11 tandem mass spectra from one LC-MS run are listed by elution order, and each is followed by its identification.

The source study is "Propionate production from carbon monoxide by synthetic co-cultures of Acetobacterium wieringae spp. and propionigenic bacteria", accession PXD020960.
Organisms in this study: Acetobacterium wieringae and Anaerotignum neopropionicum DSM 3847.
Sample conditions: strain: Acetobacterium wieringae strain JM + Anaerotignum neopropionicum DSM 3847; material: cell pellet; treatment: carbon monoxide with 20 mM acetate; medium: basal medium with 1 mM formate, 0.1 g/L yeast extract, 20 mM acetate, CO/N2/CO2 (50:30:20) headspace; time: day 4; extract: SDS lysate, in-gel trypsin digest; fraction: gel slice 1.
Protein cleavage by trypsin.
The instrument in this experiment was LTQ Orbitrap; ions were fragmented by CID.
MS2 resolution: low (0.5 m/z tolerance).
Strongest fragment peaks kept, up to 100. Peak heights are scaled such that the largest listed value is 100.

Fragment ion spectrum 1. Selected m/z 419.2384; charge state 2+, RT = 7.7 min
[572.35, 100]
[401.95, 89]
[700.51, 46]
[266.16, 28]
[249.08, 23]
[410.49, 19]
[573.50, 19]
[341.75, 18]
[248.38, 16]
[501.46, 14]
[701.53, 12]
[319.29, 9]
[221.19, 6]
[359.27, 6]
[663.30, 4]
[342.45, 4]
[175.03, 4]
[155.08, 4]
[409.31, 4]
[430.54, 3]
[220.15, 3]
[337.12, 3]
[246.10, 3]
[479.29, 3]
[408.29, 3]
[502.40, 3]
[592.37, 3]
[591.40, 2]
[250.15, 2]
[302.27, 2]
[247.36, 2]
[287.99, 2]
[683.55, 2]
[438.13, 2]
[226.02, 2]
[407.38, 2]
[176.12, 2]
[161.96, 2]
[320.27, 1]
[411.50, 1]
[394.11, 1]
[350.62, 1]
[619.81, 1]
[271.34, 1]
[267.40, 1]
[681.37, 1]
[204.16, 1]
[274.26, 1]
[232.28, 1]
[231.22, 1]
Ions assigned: 175.03 y1 +R | 246.10 y2 +A | 359.27 y3 +I | 501.46 y5 +AA | 572.35 y6 +A | 700.51 y7 +Q | 266.16 b2 +HQ | 337.12 b3 +A | 408.29 b4 +A | 479.29 b5 +A | 592.37 b6 +I | 663.30 b7 +A | 248.38 b2-18 | 249.08 b2-17 | 319.29 b3-18 | 410.49 p-18^2+ | 502.40 y5 isotope | 573.50 y6 isotope | 701.53 y7 isotope
Best hit: HQAAAIAR
Probability: 0.99
Mods: none | Formula: C35H60N14O10 | Matched intensity: 65%

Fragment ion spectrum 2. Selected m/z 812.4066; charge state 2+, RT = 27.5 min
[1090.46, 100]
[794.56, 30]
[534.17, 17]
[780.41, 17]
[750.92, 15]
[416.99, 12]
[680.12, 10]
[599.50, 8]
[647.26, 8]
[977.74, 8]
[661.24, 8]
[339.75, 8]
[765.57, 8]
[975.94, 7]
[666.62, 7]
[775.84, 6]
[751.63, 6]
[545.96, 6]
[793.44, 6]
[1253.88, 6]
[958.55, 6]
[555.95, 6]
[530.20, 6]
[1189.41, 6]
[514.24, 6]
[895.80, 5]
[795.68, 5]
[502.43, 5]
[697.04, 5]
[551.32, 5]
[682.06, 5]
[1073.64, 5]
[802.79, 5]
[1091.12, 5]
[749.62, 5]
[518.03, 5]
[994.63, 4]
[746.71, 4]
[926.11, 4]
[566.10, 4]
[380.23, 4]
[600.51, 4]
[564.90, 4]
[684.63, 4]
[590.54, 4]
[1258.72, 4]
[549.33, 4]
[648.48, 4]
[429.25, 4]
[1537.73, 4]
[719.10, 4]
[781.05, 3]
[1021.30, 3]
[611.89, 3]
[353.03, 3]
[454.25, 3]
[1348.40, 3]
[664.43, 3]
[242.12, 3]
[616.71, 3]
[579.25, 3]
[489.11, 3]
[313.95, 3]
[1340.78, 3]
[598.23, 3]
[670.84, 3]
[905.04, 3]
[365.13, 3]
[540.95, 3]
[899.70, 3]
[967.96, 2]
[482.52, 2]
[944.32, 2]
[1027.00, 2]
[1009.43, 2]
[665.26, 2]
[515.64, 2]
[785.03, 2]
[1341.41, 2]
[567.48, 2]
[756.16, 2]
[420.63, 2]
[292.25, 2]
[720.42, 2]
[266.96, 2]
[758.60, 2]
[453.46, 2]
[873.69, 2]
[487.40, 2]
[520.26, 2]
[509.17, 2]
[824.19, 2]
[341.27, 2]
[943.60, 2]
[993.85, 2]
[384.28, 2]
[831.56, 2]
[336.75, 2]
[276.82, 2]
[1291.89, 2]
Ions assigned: 551.32 y4 | 680.12 y5 +E | 750.92 y6 +A | 1090.46 y9 +PEI | 534.17 b5 | 944.32 b9 | 353.03 b4-18
Best hit: LAVSYPEIAEM(+15.99)QTR
Probability: 0.99
Mods: oxidation on M11 | Formula: C70H114N18O24S | Matched intensity: 28%

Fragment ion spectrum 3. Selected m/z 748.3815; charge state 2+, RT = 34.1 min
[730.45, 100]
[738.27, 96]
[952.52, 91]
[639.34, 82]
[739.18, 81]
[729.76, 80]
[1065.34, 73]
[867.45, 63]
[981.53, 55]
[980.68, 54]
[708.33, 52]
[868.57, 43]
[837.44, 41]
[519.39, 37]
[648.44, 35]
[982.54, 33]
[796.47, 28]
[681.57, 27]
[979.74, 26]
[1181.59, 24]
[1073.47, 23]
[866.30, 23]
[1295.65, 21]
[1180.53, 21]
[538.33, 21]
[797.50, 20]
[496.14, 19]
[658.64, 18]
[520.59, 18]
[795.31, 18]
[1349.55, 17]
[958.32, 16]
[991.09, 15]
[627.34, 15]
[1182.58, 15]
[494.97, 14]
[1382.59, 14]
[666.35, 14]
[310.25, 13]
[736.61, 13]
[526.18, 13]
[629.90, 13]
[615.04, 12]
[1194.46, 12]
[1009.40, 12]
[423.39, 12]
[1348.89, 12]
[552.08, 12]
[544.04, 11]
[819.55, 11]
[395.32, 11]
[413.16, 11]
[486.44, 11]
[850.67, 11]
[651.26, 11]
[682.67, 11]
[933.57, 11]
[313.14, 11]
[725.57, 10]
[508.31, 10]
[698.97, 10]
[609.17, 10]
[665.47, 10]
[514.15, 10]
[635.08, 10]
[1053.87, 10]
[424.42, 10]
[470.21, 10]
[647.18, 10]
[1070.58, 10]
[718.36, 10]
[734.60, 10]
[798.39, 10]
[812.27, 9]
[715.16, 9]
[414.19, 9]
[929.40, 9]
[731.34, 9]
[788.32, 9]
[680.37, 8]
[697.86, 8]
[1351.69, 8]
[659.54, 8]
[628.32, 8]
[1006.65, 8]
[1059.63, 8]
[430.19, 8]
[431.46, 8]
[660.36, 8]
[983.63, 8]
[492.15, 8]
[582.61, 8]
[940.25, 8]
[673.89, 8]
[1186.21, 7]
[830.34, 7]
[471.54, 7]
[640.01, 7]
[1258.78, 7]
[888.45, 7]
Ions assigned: 310.25 y2 +YK | 423.39 y3 +L | 538.33 y4 +D | 651.26 y5 +L | 708.33 y6 +G | 837.44 y7 +E | 952.52 y8 +D | 1194.46 y10 +EL | 1295.65 y11 +T | 648.44 y11^2+ | 1382.59 y12 +S | 788.32 b7 | 1073.47 b10 +GLD | 413.16 b4-18
Best hit: LSTELDEGLDLYK
Probability: 0.99
Mods: none | Formula: C66H106N14O25 | Matched intensity: 18%

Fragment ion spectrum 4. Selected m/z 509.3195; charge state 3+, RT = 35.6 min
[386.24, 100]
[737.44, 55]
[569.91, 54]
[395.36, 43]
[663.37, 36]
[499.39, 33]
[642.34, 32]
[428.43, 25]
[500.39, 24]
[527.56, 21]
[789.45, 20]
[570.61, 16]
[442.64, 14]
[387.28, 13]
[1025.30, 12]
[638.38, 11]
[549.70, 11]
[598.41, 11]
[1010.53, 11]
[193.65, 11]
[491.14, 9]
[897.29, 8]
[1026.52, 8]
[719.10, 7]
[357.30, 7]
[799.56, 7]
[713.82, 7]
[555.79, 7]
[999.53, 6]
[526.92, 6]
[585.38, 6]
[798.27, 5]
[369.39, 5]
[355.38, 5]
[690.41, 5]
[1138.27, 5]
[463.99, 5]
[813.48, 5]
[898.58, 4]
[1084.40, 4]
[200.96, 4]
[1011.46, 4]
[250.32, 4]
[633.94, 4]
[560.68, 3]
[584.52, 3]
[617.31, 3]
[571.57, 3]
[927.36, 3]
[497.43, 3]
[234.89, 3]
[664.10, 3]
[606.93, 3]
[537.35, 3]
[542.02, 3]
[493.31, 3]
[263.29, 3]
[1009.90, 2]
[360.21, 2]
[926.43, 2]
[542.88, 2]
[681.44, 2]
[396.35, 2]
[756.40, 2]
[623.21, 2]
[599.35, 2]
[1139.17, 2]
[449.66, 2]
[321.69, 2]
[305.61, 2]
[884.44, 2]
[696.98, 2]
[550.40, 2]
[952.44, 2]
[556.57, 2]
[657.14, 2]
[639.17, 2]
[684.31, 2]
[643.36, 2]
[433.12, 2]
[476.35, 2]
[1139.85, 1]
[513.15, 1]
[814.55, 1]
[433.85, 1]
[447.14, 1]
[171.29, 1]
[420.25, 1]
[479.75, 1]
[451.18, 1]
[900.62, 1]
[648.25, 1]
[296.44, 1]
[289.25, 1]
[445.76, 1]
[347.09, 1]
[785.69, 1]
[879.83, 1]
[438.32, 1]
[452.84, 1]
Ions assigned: 357.30 y3 +PIK | 428.43 y4 +A | 527.56 y5 +V | 642.34 y6 +D | 789.45 y7 +F | 395.36 y7^2+ | 606.93 y11^2+ | 663.37 y12^2+ +L | 638.38 b6 | 737.44 b7 +V | 369.39 b7^2+ | 999.53 b9 +FD | 549.70 b10^2+ +V | 585.38 b11^2+ +A | 633.94 b12^2+ +P | 690.41 b13^2+ +I | 386.24 y7-18^2+ | 442.64 b8^2+ or y12^3+ | 643.36 y6 isotope
Best hit: VTLKPVVFDVAPIK
Probability: 0.99
Mods: none | Formula: C74H124N16O18 | Matched intensity: 51%

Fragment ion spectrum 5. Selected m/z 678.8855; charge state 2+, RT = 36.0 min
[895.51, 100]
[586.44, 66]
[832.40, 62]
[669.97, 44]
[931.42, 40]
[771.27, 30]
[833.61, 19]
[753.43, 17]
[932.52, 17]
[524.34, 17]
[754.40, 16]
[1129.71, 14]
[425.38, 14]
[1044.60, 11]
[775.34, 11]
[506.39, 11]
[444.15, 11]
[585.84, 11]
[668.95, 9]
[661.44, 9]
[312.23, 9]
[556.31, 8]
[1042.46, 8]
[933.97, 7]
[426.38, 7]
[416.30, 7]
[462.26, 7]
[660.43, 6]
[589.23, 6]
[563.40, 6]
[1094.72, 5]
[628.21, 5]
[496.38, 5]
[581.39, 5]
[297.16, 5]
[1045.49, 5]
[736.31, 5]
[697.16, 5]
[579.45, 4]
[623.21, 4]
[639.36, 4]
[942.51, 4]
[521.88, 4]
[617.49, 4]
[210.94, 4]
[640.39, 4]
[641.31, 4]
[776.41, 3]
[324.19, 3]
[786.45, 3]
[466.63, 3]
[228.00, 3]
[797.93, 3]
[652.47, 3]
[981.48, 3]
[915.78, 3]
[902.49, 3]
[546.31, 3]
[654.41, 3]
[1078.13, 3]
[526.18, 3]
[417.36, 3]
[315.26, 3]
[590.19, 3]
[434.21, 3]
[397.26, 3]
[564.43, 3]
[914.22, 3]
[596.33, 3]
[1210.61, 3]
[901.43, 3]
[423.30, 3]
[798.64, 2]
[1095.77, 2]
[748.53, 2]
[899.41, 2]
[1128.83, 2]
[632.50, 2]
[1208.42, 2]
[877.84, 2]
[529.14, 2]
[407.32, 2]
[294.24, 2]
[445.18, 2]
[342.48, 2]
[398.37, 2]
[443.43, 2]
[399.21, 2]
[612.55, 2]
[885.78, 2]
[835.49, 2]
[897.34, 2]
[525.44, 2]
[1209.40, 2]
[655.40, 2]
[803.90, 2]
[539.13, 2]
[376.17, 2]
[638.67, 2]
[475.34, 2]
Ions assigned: 376.17 y3 +NDK | 586.44 y5 +PI | 895.51 y8 +PLV | 1042.46 y9 +F | 1129.71 y10 +S | 228.00 b2 +LN | 462.26 b4 +SF | 771.27 b7 +PLV | 981.48 b9 +PI | 1210.61 b11 +ND | 556.31 y10-18^2+ | 297.16 b3-18 | 444.15 b4-18 | 753.43 b7-18 | 434.21 a4 | 669.97 p-18^2+
Best hit: LNSFPLVPINDK
Probability: 0.90
Mods: none | Formula: C63H101N15O18 | Matched intensity: 40%

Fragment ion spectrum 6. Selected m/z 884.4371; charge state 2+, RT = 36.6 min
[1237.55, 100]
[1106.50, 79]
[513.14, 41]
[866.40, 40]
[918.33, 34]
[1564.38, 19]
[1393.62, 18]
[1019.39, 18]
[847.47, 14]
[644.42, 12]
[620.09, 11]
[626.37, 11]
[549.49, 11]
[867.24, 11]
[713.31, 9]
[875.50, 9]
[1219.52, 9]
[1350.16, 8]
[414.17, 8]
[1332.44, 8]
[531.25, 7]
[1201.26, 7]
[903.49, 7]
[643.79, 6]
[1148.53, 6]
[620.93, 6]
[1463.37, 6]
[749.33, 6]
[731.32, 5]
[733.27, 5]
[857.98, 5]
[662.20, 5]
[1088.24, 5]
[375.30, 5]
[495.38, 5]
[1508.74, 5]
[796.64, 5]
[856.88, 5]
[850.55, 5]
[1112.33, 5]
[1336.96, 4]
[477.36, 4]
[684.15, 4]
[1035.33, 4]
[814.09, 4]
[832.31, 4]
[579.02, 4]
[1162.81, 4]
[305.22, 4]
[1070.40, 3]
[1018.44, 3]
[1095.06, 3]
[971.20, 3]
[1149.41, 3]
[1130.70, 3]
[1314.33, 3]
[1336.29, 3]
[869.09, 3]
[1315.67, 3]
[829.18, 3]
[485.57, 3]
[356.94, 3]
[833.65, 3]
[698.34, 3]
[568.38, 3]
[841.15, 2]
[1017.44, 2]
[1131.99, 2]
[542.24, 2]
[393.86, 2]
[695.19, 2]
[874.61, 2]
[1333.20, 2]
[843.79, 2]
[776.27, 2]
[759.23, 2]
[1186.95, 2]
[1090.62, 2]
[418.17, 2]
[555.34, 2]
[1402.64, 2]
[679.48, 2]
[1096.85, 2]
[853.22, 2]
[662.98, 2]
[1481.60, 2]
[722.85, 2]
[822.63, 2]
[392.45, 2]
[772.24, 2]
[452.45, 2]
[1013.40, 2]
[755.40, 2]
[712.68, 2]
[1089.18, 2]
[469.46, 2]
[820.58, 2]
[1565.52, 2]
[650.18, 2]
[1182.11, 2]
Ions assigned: 305.22 y3 +TGK | 418.17 y4 +L | 549.49 y5 +M | 620.09 y6 +A | 733.27 y7 +L | 847.47 y8 +N | 918.33 y9 +A | 1019.39 y10 +T | 1106.50 y11 +S | 1237.55 y12 +M | 1393.62 y14 +GV | 1508.74 y15 +D | 662.20 b7 | 749.33 b8 +S | 1035.33 b11 +TAN | 1148.53 b12 +L | 1219.52 b13 +A | 1564.38 b16 +MLT | 356.94 b4-18 | 414.17 b5-18 | 513.14 b6-18 | 644.42 b7-18 | 731.32 b8-18 | 832.31 b9-18 | 1017.44 b11-18 | 1018.44 b11-17 | 1332.44 b14-18 | 875.50 p-18^2+ | 1149.41 b12 isotope | 1565.52 b16 isotope
Best hit: TGTDGVMSTANLAMLTGK
Probability: 0.99
Mods: none | Formula: C72H126N20O27S2 | Matched intensity: 61%

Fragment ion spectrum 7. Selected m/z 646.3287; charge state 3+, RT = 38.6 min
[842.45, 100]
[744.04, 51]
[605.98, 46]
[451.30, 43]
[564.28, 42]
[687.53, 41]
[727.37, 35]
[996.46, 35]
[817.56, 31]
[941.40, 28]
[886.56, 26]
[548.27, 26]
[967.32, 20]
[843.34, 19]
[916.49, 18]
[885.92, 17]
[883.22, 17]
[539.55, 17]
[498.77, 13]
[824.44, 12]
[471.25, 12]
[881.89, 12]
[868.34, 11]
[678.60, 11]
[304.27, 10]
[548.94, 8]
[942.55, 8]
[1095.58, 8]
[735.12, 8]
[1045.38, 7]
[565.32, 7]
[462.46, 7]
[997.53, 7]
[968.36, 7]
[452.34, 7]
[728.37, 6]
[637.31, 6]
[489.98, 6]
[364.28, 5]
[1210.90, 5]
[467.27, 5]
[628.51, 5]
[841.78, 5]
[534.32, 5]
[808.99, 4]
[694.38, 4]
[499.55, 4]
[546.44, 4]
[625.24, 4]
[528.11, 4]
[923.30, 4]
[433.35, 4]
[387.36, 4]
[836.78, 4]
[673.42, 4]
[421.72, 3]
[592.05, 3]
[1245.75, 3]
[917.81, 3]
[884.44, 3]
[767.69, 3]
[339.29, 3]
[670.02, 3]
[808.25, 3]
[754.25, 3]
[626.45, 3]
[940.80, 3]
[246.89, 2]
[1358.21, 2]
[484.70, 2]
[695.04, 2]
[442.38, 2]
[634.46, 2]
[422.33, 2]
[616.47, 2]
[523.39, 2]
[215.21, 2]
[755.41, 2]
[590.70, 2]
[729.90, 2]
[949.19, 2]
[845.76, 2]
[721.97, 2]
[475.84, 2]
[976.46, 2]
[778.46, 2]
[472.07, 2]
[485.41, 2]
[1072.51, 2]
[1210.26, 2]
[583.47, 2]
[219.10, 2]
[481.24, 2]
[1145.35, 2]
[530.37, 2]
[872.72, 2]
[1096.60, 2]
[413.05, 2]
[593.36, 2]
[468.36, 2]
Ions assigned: 304.27 y2 +ER | 451.30 y3 +M(+15.99) | 564.28 y4 +L | 727.37 y5 +Y | 842.45 y6 +D | 941.40 y7 +V | 471.25 y7^2+ | 339.29 b3 +KPI | 467.27 b4 +Q | 883.22 b8 | 442.38 b8^2+ | 996.46 b9 +I | 498.77 b9^2+ | 1095.58 b10 +V | 548.27 b10^2+ | 605.98 b11^2+ +D | 687.53 b12^2+ +Y | 744.04 b13^2+ +L | 817.56 b14^2+ +M(+15.99) | 881.89 b15^2+ +E | 824.44 y6-18 | 539.55 b10-18^2+ | 678.60 b12-18^2+ | 452.34 y3 isotope | 468.36 b4 isotope | 565.32 y4 isotope | 728.37 y5 isotope | 843.34 y6 isotope | 942.55 y7 isotope | 997.53 b9 isotope | 1096.60 b10 isotope
Best hit: KPIQTADEIVDYLM(+15.99)ER
Probability: 0.99
Mods: oxidation on M14 | Formula: C84H137N21O29S | Matched intensity: 68%

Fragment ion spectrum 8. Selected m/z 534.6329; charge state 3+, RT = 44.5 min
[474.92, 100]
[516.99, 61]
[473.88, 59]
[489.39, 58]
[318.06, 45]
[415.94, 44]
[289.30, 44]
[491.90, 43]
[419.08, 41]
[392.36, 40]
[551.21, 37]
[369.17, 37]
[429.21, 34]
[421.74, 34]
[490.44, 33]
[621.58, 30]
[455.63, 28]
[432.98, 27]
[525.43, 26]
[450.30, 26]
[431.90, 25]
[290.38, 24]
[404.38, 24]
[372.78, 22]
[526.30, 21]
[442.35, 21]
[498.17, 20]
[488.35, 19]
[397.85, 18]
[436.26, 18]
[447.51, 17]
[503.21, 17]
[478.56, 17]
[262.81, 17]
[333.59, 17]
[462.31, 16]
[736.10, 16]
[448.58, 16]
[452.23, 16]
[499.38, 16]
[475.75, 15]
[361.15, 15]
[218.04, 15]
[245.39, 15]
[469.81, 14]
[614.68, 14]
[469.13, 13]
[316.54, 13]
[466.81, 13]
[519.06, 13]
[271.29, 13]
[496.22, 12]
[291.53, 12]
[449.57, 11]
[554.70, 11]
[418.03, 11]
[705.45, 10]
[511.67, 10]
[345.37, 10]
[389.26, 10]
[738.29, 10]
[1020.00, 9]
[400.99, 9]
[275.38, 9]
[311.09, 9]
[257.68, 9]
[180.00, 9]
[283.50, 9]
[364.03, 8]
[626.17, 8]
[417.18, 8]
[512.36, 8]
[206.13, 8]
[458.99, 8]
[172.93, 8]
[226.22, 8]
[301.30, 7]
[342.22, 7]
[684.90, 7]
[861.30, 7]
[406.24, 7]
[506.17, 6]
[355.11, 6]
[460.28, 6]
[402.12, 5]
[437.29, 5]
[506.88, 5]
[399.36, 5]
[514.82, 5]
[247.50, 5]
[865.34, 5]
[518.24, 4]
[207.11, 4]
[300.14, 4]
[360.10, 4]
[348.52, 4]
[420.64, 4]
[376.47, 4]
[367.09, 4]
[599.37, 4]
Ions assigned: 452.23 y4 | 551.21 y5 +V | 300.14 b3 +LAD | 865.34 b8 | 684.90 b13^2+ | 369.17 y7^2+ or b7^2+
Best hit: LADIIPIEDAVAFSK
Probability: 0.90
Mods: none | Formula: C74H120N16O23 | Matched intensity: 6%

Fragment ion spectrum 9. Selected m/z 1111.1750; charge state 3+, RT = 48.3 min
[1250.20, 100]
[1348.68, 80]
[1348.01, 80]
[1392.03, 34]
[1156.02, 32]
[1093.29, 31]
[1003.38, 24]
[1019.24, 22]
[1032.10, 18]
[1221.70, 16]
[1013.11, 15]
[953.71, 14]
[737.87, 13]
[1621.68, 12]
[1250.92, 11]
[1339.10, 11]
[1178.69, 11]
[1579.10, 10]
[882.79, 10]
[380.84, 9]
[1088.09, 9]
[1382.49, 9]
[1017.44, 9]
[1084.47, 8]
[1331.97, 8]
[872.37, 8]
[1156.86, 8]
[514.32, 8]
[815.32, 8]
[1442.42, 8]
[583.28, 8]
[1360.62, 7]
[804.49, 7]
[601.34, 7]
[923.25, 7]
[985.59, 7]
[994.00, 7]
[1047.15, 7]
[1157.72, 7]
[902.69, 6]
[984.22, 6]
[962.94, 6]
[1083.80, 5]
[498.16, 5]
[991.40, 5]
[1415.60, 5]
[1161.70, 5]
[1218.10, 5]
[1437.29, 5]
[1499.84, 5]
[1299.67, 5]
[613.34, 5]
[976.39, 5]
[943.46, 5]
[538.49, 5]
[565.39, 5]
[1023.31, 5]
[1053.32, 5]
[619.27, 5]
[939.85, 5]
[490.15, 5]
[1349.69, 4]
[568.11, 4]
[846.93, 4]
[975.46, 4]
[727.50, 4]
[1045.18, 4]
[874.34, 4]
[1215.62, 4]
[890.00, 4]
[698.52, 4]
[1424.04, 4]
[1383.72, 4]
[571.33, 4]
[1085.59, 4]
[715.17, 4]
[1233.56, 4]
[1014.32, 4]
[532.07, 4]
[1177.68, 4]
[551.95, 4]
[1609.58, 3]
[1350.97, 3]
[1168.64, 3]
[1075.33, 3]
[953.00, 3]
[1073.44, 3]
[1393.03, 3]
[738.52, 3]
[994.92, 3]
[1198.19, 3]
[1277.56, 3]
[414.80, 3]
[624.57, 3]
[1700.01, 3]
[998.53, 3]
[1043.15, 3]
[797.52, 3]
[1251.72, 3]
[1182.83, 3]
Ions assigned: 874.34 y8 | 975.46 y9 +T | 737.87 y15^2+ | 846.93 y17^2+ +SM | 882.79 y18^2+ +A | 1032.10 y21^2+ +GEL | 1156.02 y23^2+ +TF | 1221.70 y24^2+ +M | 1250.20 y25^2+ +G | 1348.01 y27^2+ +PV | 1392.03 y28^2+ +S | 1499.84 y30^2+ +DT | 1019.24 y31^3+ +G | 1579.10 b32^2+ | 1339.10 y27-18^2+ | 619.27 b6-18 | 815.32 b8-18 | 872.37 b9-18 | 1621.68 b16-18 | 1003.38 b10-18 or y20^2+
Best hit: EFGDTSPVGMTFGELASMTGGGVQTPGFM(+15.99)GHGR
Probability: 0.90
Mods: oxidation on M29 | Formula: C142H215N39O48S3 | Matched intensity: 44%

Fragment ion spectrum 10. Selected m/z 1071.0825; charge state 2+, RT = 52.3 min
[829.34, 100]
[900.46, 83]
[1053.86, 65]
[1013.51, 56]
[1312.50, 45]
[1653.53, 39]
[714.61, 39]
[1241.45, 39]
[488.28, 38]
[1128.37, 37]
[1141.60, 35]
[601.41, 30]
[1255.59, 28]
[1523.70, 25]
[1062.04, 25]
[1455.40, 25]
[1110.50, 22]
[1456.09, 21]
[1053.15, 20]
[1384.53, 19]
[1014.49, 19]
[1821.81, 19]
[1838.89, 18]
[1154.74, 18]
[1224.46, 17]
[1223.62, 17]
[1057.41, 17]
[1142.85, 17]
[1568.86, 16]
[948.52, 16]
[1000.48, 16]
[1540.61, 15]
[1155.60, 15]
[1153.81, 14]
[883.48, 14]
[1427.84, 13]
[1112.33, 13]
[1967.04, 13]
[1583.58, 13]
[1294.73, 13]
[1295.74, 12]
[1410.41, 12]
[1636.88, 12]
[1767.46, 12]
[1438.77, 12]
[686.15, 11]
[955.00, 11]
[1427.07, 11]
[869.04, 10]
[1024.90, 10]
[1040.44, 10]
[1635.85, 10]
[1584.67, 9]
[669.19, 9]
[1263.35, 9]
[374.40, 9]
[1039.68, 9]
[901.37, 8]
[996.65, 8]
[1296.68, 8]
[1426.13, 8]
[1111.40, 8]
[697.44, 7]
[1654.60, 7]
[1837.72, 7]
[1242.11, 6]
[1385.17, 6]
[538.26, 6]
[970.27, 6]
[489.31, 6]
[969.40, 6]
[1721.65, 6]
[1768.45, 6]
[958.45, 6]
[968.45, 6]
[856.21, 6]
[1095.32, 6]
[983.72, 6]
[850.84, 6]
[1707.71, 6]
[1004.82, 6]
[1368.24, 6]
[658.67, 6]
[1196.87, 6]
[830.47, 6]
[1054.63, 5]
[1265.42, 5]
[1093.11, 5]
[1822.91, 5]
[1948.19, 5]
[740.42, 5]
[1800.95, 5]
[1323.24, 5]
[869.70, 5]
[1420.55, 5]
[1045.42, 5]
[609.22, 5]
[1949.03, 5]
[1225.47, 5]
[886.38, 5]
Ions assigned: 488.28 y5 | 601.41 y6 +L | 714.61 y7 +L | 829.34 y8 +D | 900.46 y9 +A | 1013.51 y10 +L | 1141.60 y12 +GA | 1255.59 y13 +N | 1384.53 y14 +E | 1568.86 y16 +LA | 1800.95 y18 +TM | 686.15 b6 | 886.38 b8 +AE | 1000.48 b9 +N | 1057.41 b10 +G | 1128.37 b11 +A | 1241.45 b12 +L | 1312.50 b13 +A | 1427.84 b14 +D | 1540.61 b15 +L | 1653.53 b16 +L | 1838.89 b18 +NA | 1967.04 b20 +GA | 697.44 y7-17 | 883.48 y9-17 | 669.19 b6-17 | 740.42 b7-17 | 1040.44 b10-17 | 1110.50 b11-18 | 1223.62 b12-18 | 1224.46 b12-17 | 1294.73 b13-18 | 1523.70 b15-17 | 1635.85 b16-18 | 1636.88 b16-17 | 1821.81 b18-17 | 1062.04 p-18^2+ | 489.31 y5 isotope | 830.47 y8 isotope | 901.37 y9 isotope | 1014.49 y10 isotope | 1225.47 b12-17 isotope | 1295.74 b13-18 isotope | 1654.60 b16 isotope | 1822.91 b18-17 isotope
Best hit: QVLTMLAENGALADLLNAGAR
Probability: 0.90
Mods: none | Formula: C91H157N27O30S | Matched intensity: 64%

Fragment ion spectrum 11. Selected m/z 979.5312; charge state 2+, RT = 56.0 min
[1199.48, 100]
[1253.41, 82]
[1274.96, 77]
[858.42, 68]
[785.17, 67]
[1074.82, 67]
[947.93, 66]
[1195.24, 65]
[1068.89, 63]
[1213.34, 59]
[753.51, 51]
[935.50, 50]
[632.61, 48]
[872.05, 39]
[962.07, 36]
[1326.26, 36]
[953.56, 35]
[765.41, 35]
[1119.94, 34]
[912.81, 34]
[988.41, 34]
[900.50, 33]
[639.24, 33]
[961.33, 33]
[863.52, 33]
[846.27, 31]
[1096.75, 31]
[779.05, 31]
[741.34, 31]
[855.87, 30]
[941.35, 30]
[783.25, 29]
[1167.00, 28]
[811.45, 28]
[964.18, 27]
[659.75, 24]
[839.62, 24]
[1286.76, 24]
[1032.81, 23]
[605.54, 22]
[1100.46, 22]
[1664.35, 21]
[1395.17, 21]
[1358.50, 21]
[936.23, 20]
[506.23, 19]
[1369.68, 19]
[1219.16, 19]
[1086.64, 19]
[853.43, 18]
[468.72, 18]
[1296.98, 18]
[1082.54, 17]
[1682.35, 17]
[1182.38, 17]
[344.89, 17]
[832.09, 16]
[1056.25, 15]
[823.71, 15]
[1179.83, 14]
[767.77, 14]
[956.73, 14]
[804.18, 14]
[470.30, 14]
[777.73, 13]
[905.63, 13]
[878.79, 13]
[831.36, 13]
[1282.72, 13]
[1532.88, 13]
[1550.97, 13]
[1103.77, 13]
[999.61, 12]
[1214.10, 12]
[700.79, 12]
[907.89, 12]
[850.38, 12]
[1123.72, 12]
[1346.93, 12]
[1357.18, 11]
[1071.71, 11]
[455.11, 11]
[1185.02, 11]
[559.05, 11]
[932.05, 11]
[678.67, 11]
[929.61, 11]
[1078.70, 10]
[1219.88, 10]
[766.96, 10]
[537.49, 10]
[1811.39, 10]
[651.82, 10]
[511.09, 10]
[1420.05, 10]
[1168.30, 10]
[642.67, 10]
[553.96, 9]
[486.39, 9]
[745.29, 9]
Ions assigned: 745.29 y6 | 858.42 y7 +I | 1086.64 y9 +VE | 1199.48 y10 +L | 765.41 y14^2+ | 872.05 b9 | 1100.46 b11 +VE | 1213.34 b12 +I | 1326.26 b13 +L
Best hit: IADETAASLVEILNEIEK
Probability: 0.90
Mods: none | Formula: C85H144N20O32 | Matched intensity: 15%